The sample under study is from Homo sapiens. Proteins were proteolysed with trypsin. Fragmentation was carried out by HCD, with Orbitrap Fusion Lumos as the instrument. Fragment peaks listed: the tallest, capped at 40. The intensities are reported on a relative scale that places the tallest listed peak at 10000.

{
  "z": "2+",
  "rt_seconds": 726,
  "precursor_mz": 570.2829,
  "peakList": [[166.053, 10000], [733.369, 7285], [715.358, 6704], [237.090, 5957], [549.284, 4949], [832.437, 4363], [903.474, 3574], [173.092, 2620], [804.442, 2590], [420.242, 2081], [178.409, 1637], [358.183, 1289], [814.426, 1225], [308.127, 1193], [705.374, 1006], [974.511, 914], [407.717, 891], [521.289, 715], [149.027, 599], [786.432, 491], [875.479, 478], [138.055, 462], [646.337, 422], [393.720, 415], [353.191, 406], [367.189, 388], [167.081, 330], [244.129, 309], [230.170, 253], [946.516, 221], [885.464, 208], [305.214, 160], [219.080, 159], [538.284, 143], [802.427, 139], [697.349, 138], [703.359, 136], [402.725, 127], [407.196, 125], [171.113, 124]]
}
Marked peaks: 166.053: y1, 237.090: y2, 308.127: y3, 407.196: y4, 420.242: b1, 549.284: b2, 646.337: b3, 733.369: b4, 832.437: b5, 903.474: b6, 974.511: b7, 173.092: y2-CH4SO, 219.080: y2-H2O, 244.129: y3-CH4SO, 715.358: b4-H2O, 814.426: b5-H2O, 885.464: b6-H2O, 521.289: a2, 705.374: a4, 804.442: a5, 875.479: a6, 946.516: a7, 538.284: precursor-CH4SO²⁺, 171.113: int VA, 305.214: intact tag
Proposed peptide: [TMTpro]-DEPSVAAM[Oxidation] (0.99)
Modified residues: a TMTpro tag on the N-terminus and oxidation on M8; Formula: C41[13C]7H79N9[15N]2O18S; Monoisotopic mass: 1138.5501 Da; Mass error: +1.0 ppm; Bonds covered: 7 of 7; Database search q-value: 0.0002; Protein: ATP-citrate synthase (ACLY, P53396); Protein's organism: Homo sapiens; Neutral mass: 1138.551 Da; Stretches of unproven order: none